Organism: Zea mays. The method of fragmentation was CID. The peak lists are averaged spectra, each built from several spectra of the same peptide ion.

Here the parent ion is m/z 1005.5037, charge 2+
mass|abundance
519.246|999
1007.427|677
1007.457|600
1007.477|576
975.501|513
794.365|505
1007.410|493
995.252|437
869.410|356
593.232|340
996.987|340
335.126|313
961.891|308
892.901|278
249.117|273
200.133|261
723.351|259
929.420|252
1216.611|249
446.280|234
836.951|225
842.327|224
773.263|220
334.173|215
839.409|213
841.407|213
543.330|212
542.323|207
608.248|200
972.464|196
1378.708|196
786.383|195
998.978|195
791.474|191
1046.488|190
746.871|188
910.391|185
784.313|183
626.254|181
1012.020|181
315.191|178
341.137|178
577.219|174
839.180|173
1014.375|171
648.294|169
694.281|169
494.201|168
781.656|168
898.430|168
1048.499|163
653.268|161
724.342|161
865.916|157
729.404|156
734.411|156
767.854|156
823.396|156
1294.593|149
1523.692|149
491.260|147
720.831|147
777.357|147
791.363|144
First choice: GYINAGFAGIM[Oxidation]LEDQVAPK
Probability correct: 90%
Modified residues: oxidation on M11
Calculated mass: 2008.9928 Da
Bond coverage: 8 of 18
Peak identities:
315.191: y3
334.173: b3
519.246: b5
542.323: y5
723.351: b7
724.342: b7+i
777.357: b8-NH3
786.383: y7
794.365: b8
996.987: p-NH3^2
1046.488: y9
1216.611: y11